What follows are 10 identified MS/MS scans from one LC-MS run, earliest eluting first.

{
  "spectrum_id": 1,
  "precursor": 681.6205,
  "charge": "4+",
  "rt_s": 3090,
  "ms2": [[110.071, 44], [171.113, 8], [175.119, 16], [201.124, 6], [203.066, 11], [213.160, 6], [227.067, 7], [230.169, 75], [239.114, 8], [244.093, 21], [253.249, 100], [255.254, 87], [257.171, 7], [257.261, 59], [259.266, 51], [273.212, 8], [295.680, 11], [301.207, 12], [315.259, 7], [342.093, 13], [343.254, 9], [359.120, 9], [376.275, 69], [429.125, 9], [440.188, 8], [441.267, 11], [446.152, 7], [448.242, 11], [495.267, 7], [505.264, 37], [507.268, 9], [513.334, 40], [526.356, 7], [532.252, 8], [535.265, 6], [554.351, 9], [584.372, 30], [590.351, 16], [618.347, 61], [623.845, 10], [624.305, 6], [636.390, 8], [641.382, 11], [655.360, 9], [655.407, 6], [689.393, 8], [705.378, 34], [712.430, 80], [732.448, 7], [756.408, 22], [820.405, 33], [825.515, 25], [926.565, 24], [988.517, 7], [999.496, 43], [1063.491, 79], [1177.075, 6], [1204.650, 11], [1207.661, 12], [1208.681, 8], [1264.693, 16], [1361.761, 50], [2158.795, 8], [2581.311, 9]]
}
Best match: [+229.1629]-AM[+15.9949]GLSDQDIVALSGGHTIGAAHK[+229.1629]
Confidence in the match: very strong
Calculated mass: 2722.4478 Da
Backbone bonds with an ion: 16 of 22
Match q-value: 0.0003
Species: Pisum sativum
Peak identities:
| m/z | ion |
|---|---|
| 110.071 | imm(H) |
| 171.113 | internal GL |
| 201.124 | internal LS |
| 203.066 | internal SD |
| 213.160 | internal IV |
| 230.169 | tag ion |
| 239.114 | internal HT |
| 244.093 | internal DQ |
| 257.171 | y(2) 2+ |
| 273.212 | a(1) |
| 301.207 | b(1) |
| 359.120 | internal DQD |
| 376.275 | y(1) |
| 441.267 | b(3)-CH4SO |
| 446.152 | internal SDQD |
| 448.242 | b(2) |
| 505.264 | b(3) |
| 513.334 | y(2) |
| 554.351 | b(4)-CH4SO |
| 584.372 | y(3) |
| 590.351 | a(4) |
| 618.347 | b(4) |
| 623.845 | y(11)-H2O 2+ |
| 641.382 | b(5)-CH4SO |
| 655.407 | y(4) |
| 689.393 | y(12) 2+ |
| 705.378 | b(5) |
| 712.430 | y(5) |
| 756.408 | b(6)-CH4SO |
| 820.405 | b(6) |
| 825.515 | y(6) |
| 926.565 | y(7) |
| 999.496 | b(8)-CH4SO |
| 1063.491 | b(8) |
| 1264.693 | y(11) |

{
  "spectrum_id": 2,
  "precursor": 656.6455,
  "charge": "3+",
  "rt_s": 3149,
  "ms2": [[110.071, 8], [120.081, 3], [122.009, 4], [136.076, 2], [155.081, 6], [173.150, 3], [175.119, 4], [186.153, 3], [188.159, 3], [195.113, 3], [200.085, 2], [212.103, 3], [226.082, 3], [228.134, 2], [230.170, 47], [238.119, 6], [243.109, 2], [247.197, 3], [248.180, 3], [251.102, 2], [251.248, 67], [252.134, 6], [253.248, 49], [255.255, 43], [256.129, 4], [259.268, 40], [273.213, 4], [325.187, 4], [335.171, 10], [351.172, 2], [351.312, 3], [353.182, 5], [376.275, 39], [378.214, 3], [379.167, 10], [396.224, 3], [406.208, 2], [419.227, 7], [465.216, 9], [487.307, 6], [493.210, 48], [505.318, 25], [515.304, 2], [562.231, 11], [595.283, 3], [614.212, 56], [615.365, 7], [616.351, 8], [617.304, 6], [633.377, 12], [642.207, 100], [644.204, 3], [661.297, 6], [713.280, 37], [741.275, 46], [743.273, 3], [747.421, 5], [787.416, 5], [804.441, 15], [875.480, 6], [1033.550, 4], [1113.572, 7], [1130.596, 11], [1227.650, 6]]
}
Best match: [+229.1629]-C[+45.9877]NC[+45.9877]VPPGTAGNQEK[+229.1629]
Confidence in the match: strong
Peak identities:
| m/z | ion |
|---|---|
| 155.081 | internal PG |
| 195.113 | internal PP |
| 230.170 | tag ion |
| 238.119 | internal PGT-H2O |
| 243.109 | internal NQ |
| 252.134 | internal PPG |
| 256.129 | internal PGT |
| 351.172 | a(1) |
| 353.182 | internal PPGT |
| 376.275 | y(1) |
| 379.167 | b(1) |
| 465.216 | a(2) |
| 487.307 | y(2)-H2O |
| 493.210 | b(2) |
| 505.318 | y(2) |
| 614.212 | a(3) |
| 615.365 | y(3)-H2O |
| 616.351 | y(3)-NH3 |
| 633.377 | y(3) |
| 642.207 | b(3) |
| 713.280 | a(4) |
| 741.275 | b(4) |
| 747.421 | y(4) |
| 787.416 | y(5)-NH3 |
| 804.441 | y(5) |
| 875.480 | y(6) |
| 1033.550 | y(8) |
| 1113.572 | y(9)-NH3 |
| 1130.596 | y(9) |
| 1227.650 | y(10) |

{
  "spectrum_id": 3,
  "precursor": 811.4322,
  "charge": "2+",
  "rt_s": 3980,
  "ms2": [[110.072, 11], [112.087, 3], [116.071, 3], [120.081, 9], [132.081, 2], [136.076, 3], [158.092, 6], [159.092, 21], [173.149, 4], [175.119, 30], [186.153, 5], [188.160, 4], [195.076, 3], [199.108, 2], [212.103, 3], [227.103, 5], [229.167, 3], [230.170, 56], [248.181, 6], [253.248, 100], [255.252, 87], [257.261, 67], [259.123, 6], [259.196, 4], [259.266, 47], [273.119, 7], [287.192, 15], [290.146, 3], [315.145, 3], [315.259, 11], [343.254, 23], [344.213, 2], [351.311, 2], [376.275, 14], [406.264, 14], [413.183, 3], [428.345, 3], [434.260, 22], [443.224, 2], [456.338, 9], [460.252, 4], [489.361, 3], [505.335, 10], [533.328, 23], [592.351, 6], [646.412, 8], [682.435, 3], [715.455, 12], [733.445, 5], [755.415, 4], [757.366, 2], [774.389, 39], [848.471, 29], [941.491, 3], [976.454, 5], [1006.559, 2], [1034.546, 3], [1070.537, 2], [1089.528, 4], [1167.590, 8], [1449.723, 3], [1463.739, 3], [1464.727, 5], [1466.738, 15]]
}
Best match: [+229.1629]-GFVISDWQGIDR
Confidence in the match: very strong
Calculated mass: 1620.8463 Da
Backbone bonds with an ion: 10 of 11
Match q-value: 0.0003
Peak identities:
| m/z | ion |
|---|---|
| 112.087 | imm(R-NH3) |
| 120.081 | imm(F) |
| 158.092 | y(1)-NH3 |
| 159.092 | imm(W) |
| 175.119 | y(1) |
| 230.170 | tag ion |
| 259.196 | a(1) |
| 273.119 | y(2)-NH3 |
| 287.192 | b(1) |
| 290.146 | y(2) |
| 406.264 | a(2) |
| 434.260 | b(2) |
| 443.224 | y(4)-NH3 |
| 460.252 | y(4) |
| 505.335 | a(3) |
| 533.328 | b(3) |
| 646.412 | b(4) |
| 733.445 | b(5) |
| 757.366 | y(6)-NH3 |
| 774.389 | y(6) |
| 848.471 | b(6) |
| 976.454 | y(8) |
| 1006.559 | a(7) |
| 1034.546 | b(7) |
| 1089.528 | y(9) |
Likely also present: [+229.1629]-LLPEWYSEK[+229.1629]/2 at m/z 811.97, with y(1) 376.275, b(2) 456.338, y(3) 592.351, b(4) 682.435, y(4) 755.415, y(5) 941.491, y(6) 1070.537, y(7) 1167.590

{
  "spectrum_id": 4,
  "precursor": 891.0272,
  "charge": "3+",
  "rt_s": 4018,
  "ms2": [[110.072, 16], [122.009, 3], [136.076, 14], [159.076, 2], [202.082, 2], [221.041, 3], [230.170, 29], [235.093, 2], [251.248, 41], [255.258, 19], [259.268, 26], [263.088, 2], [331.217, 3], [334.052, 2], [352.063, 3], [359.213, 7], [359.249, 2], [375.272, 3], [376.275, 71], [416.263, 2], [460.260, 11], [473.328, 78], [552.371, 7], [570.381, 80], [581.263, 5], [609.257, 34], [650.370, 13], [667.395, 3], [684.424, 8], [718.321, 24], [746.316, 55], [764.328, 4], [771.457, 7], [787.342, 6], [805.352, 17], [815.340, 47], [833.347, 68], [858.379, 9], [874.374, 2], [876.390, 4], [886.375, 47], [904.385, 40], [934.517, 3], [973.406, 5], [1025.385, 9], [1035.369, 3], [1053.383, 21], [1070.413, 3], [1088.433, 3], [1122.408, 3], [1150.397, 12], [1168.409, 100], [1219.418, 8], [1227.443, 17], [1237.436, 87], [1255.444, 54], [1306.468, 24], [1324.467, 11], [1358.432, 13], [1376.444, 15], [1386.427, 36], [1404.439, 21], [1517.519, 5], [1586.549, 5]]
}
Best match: [+229.1629]-ETC[+45.9877]HSAC[+45.9877]DSC[+45.9877]IC[+45.9877]AYSNPPK[+229.1629]
Confidence in the match: strong
Peak identities:
| m/z | ion |
|---|---|
| 110.072 | imm(H) |
| 136.076 | imm(Y) |
| 159.076 | internal SA |
| 202.082 | internal SN |
| 221.041 | internal AC[+45.9877] |
| 230.170 | tag ion |
| 235.093 | internal C[+45.9877]I-CO |
| 263.088 | internal C[+45.9877]I |
| 331.217 | a(1) |
| 334.052 | internal C[+45.9877]DS-H2O |
| 352.063 | internal C[+45.9877]DS |
| 359.213 | b(1) |
| 359.249 | y(1)-NH3 |
| 376.275 | y(1) |
| 460.260 | b(2) |
| 473.328 | y(2) |
| 552.371 | y(3)-H2O |
| 570.381 | y(3) |
| 581.263 | a(3) |
| 609.257 | b(3) |
| 667.395 | y(4)-NH3 |
| 684.424 | y(4) |
| 718.321 | a(4) |
| 746.316 | b(4) |
| 771.457 | y(5) |
| 805.352 | a(5) |
| 815.340 | b(5)-H2O |
| 833.347 | b(5) |
| 876.390 | a(6) |
| 886.375 | b(6)-H2O |
| 904.385 | b(6) |
| 934.517 | y(6) |
| 1025.385 | a(7) |
| 1035.369 | b(7)-H2O |
| 1053.383 | b(7) |
| 1150.397 | b(8)-H2O |
| 1168.409 | b(8) |
| 1227.443 | a(9) |
| 1237.436 | b(9)-H2O |
| 1255.444 | b(9) |
| 1376.444 | a(10) |
| 1386.427 | b(10)-H2O |
| 1404.439 | b(10) |
| 1517.519 | b(11) |

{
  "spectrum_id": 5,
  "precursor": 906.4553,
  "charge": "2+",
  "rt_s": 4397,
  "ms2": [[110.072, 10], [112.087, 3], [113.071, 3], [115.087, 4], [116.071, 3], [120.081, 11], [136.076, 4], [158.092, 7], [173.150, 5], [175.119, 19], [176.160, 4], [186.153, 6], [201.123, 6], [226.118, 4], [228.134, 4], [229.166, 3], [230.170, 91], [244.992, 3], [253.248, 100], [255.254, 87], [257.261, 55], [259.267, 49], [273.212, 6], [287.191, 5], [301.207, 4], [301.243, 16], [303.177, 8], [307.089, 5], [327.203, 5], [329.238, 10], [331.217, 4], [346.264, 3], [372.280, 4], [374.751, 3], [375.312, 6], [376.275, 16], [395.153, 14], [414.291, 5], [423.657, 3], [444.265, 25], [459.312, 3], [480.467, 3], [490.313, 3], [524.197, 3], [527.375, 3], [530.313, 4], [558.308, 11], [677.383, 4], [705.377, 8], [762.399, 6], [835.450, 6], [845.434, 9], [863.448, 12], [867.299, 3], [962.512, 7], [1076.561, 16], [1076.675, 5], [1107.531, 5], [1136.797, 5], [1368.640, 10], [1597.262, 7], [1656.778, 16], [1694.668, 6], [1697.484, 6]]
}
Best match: [+229.1629]-VDNFGTVNLVEAC[+45.9877]R
Confidence in the match: strong
Species: Pisum sativum
Peak identities:
| m/z | ion |
|---|---|
| 112.087 | imm(R-NH3) |
| 120.081 | imm(F) |
| 158.092 | y(1)-NH3 |
| 175.119 | y(1) |
| 230.170 | tag ion |
| 301.243 | a(1) |
| 307.089 | y(2)-NH3 |
| 327.203 | internal VNL |
| 329.238 | b(1) |
| 395.153 | y(3) |
| 444.265 | b(2) |
| 524.197 | y(4) |
| 530.313 | a(3) |
| 558.308 | b(3) |
| 677.383 | a(4) |
| 705.377 | b(4) |
| 762.399 | b(5) |
| 835.450 | a(6) |
| 845.434 | b(6)-H2O |
| 863.448 | b(6) |
| 962.512 | b(7) |
| 1076.561 | b(8) |
| 1107.531 | y(10) |
| 1368.640 | y(12) |

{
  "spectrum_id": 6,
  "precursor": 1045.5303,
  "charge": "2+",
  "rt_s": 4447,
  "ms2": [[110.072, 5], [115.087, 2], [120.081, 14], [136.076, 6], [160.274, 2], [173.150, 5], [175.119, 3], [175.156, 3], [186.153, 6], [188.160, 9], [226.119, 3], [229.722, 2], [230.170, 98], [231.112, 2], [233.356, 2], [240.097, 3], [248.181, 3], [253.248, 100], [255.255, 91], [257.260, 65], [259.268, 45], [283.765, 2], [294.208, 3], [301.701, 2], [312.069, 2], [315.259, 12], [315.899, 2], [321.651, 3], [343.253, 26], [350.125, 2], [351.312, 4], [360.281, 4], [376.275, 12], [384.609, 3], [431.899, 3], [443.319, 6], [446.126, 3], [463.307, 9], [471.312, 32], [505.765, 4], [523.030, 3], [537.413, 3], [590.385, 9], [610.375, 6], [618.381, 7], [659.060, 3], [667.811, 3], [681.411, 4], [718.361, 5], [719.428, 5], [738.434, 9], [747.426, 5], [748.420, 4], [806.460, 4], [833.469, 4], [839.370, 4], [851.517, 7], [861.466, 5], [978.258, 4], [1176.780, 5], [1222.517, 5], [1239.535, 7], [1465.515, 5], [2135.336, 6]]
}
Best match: [+229.1629]-LQFENNC[+45.9877]DIGAFSK[+229.1629]
Confidence in the match: strong
Species: Pisum sativum
Peak identities:
| m/z | ion |
|---|---|
| 120.081 | imm(F) |
| 230.170 | tag ion |
| 315.259 | a(1) |
| 343.253 | b(1) |
| 376.275 | y(1) |
| 443.319 | a(2) |
| 463.307 | y(2) |
| 471.312 | b(2) |
| 590.385 | a(3) |
| 610.375 | y(3) |
| 618.381 | b(3) |
| 681.411 | y(4) |
| 719.428 | a(4) |
| 738.434 | y(5) |
| 747.426 | b(4) |
| 833.469 | a(5) |
| 851.517 | y(6) |
| 861.466 | b(5) |
| 1222.517 | b(8)-NH3 |
| 1239.535 | b(8) |

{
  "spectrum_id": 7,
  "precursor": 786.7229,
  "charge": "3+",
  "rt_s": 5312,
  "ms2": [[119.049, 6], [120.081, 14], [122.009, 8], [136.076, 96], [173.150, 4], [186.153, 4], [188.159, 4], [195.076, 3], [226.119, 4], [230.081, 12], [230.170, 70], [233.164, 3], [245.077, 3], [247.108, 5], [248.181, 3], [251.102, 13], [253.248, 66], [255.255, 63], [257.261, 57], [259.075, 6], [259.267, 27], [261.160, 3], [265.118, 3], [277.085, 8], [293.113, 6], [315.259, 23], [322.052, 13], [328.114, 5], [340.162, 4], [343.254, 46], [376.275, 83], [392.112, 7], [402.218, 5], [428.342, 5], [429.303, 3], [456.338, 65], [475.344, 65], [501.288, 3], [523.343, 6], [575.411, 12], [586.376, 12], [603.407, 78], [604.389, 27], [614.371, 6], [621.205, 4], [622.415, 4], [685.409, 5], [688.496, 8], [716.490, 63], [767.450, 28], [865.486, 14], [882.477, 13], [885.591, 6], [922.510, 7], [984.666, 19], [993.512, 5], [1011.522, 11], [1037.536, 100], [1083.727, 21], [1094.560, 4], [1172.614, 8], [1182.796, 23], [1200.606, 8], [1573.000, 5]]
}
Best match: [+229.1629]-ILFIC[+45.9877]GDYM[+15.9949]EDYEVK[+229.1629]
Confidence in the match: strong
Species: Pisum sativum
Peak identities:
| m/z | ion |
|---|---|
| 120.081 | imm(F) |
| 136.076 | imm(Y) |
| 230.170 | tag ion |
| 233.164 | internal LF-CO |
| 245.077 | internal ED |
| 259.075 | internal M[+15.9949]E-H2O |
| 261.160 | internal LF |
| 265.118 | internal YE-CO |
| 277.085 | internal M[+15.9949]E |
| 293.113 | internal YE |
| 315.259 | a(1) |
| 322.052 | internal C[+45.9877]GD |
| 343.254 | b(1) |
| 376.275 | y(1) |
| 392.112 | internal M[+15.9949]ED |
| 428.342 | a(2) |
| 456.338 | b(2) |
| 475.344 | y(2) |
| 575.411 | a(3) |
| 586.376 | y(3)-H2O |
| 603.407 | b(3) |
| 604.389 | y(3) |
| 688.496 | a(4) |
| 716.490 | b(4) |
| 767.450 | y(4) |
| 865.486 | b(5) |
| 882.477 | y(5) |
| 922.510 | b(6) |
| 993.512 | y(6)-H2O |
| 1011.522 | y(6) |
| 1037.536 | b(7) |
| 1094.560 | y(7)-CH4SO |
| 1200.606 | b(8) |

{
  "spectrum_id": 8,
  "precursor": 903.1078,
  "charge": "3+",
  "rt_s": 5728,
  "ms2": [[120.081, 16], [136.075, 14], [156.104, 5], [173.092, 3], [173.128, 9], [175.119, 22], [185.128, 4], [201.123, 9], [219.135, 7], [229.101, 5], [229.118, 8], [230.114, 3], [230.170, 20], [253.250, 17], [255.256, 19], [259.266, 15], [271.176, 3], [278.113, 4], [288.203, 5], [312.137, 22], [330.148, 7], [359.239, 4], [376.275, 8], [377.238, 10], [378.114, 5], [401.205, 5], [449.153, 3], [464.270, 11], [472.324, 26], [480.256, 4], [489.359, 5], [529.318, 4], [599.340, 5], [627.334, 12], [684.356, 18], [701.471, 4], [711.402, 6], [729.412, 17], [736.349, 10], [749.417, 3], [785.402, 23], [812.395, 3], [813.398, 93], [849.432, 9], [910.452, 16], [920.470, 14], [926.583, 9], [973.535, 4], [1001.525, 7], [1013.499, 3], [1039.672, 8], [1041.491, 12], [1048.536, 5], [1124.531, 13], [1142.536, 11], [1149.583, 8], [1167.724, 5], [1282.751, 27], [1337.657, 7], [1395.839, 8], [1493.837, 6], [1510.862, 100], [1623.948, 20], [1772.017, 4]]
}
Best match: [+229.1629]-FSYGEPMTVESTTQALC[+45.9877]DLALR
Confidence in the match: strong
Species: Pisum sativum
Peak identities:
| m/z | ion |
|---|---|
| 120.081 | imm(F) |
| 136.075 | imm(Y) |
| 173.128 | internal TV-CO |
| 175.119 | y(1) |
| 185.128 | internal AL |
| 201.123 | internal TV |
| 229.101 | internal PM |
| 229.118 | internal VE |
| 230.114 | internal TQ |
| 230.170 | tag ion |
| 271.176 | y(2)-NH3 |
| 288.203 | y(2) |
| 312.137 | internal PMT-H2O |
| 330.148 | internal PMT |
| 359.239 | y(3) |
| 377.238 | b(1) |
| 378.114 | internal LC[+45.9877]D |
| 449.153 | internal ALC[+45.9877]D |
| 464.270 | b(2) |
| 472.324 | y(4) |
| 599.340 | a(3) |
| 627.334 | b(3) |
| 684.356 | b(4) |
| 736.349 | y(6) |
| 785.402 | a(5) |
| 813.398 | b(5) |
| 849.432 | y(7) |
| 910.452 | b(6) |
| 920.470 | y(8) |
| 1013.499 | a(7) |
| 1041.491 | b(7) |
| 1048.536 | y(9) |
| 1124.531 | b(8)-H2O |
| 1142.536 | b(8) |
| 1149.583 | y(10) |
| 1337.657 | y(12) |

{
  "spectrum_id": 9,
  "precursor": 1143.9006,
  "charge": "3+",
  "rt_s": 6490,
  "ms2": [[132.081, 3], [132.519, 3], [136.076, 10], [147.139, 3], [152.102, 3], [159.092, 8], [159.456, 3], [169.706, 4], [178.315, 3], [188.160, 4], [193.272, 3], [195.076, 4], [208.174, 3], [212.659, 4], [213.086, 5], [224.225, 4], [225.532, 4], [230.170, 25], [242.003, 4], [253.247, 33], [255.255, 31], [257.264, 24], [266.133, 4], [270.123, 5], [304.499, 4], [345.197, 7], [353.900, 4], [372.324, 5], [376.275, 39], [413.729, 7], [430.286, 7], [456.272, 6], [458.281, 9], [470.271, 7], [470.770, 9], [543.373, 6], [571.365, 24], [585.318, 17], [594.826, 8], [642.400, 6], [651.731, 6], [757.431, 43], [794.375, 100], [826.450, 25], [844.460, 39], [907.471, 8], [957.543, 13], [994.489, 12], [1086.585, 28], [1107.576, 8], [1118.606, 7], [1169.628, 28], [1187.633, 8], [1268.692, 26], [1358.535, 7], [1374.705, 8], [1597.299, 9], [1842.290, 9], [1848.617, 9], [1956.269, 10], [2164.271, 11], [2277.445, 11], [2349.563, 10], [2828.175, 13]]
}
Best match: [+229.1629]-DLIADSIETVMAAQWYDGNISIPGC[+45.9877]DK[+229.1629]
Confidence in the match: strong
Species: Pisum sativum
Peak identities:
| m/z | ion |
|---|---|
| 136.076 | imm(Y) |
| 159.092 | imm(W) |
| 230.170 | tag ion |
| 345.197 | b(1) |
| 376.275 | y(1) |
| 430.286 | a(2) |
| 458.281 | b(2) |
| 543.373 | a(3) |
| 571.365 | b(3) |
| 642.400 | b(4) |
| 757.431 | b(5) |
| 794.375 | y(5) |
| 826.450 | b(6)-H2O |
| 844.460 | b(6) |
| 957.543 | b(7) |
| 994.489 | y(7) |
| 1086.585 | b(8) |
| 1107.576 | y(8) |
| 1169.628 | b(9)-H2O |
| 1187.633 | b(9) |
| 1268.692 | b(10)-H2O |

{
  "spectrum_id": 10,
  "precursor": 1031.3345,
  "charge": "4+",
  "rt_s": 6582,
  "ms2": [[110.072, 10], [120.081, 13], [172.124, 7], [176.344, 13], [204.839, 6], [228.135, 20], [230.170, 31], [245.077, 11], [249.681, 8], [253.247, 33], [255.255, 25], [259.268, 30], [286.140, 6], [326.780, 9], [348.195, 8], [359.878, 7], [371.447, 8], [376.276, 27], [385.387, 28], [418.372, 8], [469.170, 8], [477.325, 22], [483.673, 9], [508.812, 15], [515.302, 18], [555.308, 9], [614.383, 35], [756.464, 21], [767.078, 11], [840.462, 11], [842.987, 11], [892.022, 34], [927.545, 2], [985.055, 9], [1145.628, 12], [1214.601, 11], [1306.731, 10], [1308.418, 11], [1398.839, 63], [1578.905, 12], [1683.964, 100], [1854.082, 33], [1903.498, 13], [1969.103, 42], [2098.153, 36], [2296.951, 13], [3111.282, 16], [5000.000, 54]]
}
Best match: [+229.1629]-LGDGSK[+229.1629]PTAIIGDVADELNLDLVVISMEAIHTK[+229.1629]
Confidence in the match: strong
Calculated mass: 4121.2902 Da
Backbone bonds with an ion: 15 of 32
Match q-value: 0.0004
Species: Pisum sativum
Peak identities:
| m/z | ion |
|---|---|
| 110.072 | imm(H) |
| 228.135 | internal LN |
| 230.170 | tag ion |
| 245.077 | internal DE |
| 286.140 | internal IGD |
| 376.276 | y(1) |
| 477.325 | y(2) |
| 508.812 | b(6) 2+ |
| 515.302 | b(3) |
| 614.383 | y(3) |
| 756.464 | b(11) 2+ |
| 842.987 | y(13) 2+ |
| 892.022 | b(14) 2+ |
| 927.545 | y(6) |
| 985.055 | b(16) 2+ |
| 1145.628 | y(8) |
| 1398.839 | b(10) |
| 1683.964 | b(13) |
| 1854.082 | b(15) |
| 1969.103 | b(16) |
| 2098.153 | b(17) |

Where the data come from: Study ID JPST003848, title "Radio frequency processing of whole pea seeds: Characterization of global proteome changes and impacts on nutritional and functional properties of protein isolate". Material from Lathyrus oleraceus subsp. oleraceus was analysed. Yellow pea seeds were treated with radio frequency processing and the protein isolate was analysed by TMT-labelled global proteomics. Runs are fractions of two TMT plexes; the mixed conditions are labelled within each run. The sample: material: seed protein isolate. The digest was prepared with trypsin. Spectrometer: Q Exactive.